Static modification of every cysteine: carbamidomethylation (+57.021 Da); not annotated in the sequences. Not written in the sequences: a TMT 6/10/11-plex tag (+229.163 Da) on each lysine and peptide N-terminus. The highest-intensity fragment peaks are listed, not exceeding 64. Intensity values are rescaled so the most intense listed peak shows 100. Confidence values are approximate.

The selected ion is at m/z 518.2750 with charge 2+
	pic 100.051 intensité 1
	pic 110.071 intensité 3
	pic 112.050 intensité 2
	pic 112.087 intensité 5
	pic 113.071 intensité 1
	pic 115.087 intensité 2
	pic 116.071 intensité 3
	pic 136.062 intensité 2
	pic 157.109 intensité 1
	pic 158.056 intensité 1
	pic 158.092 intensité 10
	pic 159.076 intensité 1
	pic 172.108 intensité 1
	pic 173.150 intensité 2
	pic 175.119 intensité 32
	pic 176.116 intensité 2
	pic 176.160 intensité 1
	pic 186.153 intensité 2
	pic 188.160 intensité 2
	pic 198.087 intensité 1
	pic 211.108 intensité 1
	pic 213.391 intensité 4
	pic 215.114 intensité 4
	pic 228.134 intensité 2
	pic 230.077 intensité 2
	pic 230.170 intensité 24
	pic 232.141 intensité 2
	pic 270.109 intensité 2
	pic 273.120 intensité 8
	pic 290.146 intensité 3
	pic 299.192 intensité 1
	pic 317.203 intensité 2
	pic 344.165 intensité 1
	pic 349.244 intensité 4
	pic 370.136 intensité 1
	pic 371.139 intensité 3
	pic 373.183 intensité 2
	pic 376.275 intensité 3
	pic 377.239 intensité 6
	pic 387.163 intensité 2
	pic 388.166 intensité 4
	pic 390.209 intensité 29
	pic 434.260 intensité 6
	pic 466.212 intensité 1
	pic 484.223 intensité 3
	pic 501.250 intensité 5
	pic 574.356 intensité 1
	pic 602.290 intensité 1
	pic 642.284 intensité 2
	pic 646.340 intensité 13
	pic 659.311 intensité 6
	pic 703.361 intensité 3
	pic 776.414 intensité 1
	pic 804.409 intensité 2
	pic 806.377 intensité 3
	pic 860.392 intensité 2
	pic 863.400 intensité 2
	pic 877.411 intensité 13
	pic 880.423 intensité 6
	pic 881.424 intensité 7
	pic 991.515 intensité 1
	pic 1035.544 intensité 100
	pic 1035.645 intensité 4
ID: FGPDGTGR [firm]
Modifications: only the fixed ones | Chemical formula: C42[13C]4H71N12[15N]O14 | Error: +0.6 ppm | Share of listed intensity explained: 69% | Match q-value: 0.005 | Residues whose order the peaks leave open: P3-D4
Matched peaks:
	pic 100.051 intensité 1 = ?
	pic 110.071 intensité 3 = ?
	pic 112.050 intensité 2 = ?
	pic 112.087 intensité 5 = imm(R-NH3)
	pic 113.071 intensité 1 = ?
	pic 115.087 intensité 2 = ?
	pic 116.071 intensité 3 = ?
	pic 136.062 intensité 2 = ?
	pic 157.109 intensité 1 = y1-H2O+
	pic 158.056 intensité 1 = ?
	pic 158.092 intensité 10 = y1-NH3+
	pic 159.076 intensité 1 = ?
	pic 172.108 intensité 1 = ?
	pic 173.150 intensité 2 = ?
	pic 175.119 intensité 32 = y1+
	pic 176.116 intensité 2 = ?
	pic 176.160 intensité 1 = ?
	pic 186.153 intensité 2 = ?
	pic 188.160 intensité 2 = ?
	pic 198.087 intensité 1 = ?
	pic 211.108 intensité 1 = ?
	pic 213.391 intensité 4 = ?
	pic 215.114 intensité 4 = y2-NH3+
	pic 228.134 intensité 2 = ?
	pic 230.077 intensité 2 = ?
	pic 230.170 intensité 24 = tag ion
	pic 232.141 intensité 2 = y2+
	pic 270.109 intensité 2 = internal GPD
	pic 273.120 intensité 8 = ?
	pic 290.146 intensité 3 = ?
	pic 299.192 intensité 1 = ?
	pic 317.203 intensité 2 = ?
	pic 344.165 intensité 1 = ?
	pic 349.244 intensité 4 = a1+
	pic 370.136 intensité 1 = ?
	pic 371.139 intensité 3 = ?
	pic 373.183 intensité 2 = y4-NH3+
	pic 376.275 intensité 3 = ?
	pic 377.239 intensité 6 = b1+
	pic 387.163 intensité 2 = ?
	pic 388.166 intensité 4 = ?
	pic 390.209 intensité 29 = y4+
	pic 434.260 intensité 6 = b2+
	pic 466.212 intensité 1 = ?
	pic 484.223 intensité 3 = ?
	pic 501.250 intensité 5 = ?
	pic 574.356 intensité 1 = ?
	pic 602.290 intensité 1 = y6+
	pic 642.284 intensité 2 = y7-NH3+
	pic 646.340 intensité 13 = b4+
	pic 659.311 intensité 6 = y7+
	pic 703.361 intensité 3 = b5+
	pic 776.414 intensité 1 = a6+
	pic 804.409 intensité 2 = b6+
	pic 806.377 intensité 3 = ?
	pic 860.392 intensité 2 = ?
	pic 863.400 intensité 2 = ?
	pic 877.411 intensité 13 = ?
	pic 880.423 intensité 6 = ?
	pic 881.424 intensité 7 = ?
	pic 991.515 intensité 1 = ?
	pic 1035.544 intensité 100 = precursor+
	pic 1035.645 intensité 4 = ?

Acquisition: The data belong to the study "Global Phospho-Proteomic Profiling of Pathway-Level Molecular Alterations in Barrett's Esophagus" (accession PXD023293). Sample species: Homo sapiens. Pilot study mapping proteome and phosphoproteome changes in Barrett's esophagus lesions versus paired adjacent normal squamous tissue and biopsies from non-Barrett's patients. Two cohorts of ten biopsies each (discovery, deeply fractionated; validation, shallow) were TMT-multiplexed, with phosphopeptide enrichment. Sample conditions: material: esophageal biopsy; multiplexed: Barrett's esophagus, paired adjacent normal and non-Barrett's control biopsies. Cleavage enzyme: trypsin. Measured on Q Exactive HF-X. The software merged each recognised isotope cluster into one peak at charge 1.